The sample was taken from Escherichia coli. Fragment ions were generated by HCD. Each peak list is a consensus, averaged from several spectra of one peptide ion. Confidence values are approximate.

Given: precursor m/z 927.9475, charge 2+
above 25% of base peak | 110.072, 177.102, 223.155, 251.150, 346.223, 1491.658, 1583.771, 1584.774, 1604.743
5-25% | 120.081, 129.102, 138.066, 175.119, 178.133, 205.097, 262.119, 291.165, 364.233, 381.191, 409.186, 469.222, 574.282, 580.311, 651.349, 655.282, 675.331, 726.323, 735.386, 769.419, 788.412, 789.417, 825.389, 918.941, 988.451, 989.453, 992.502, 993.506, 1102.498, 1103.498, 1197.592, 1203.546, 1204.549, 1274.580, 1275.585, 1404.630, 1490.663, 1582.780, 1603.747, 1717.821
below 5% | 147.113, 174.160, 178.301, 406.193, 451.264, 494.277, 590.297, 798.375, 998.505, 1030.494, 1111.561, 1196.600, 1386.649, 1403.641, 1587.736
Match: IN(deam)GQAFDMNKPMFAAAK (uncertain)
Peak annotations: 120.08 [immonium F] | 918.94 [prec-H2O(2+)] | 129.10 [y(1)-H2O] | 1103.50 [b(10)-NH3] | 1102.50 [b(10)-H2O] | 735.39 [y(7)] | 147.11 [y(1)]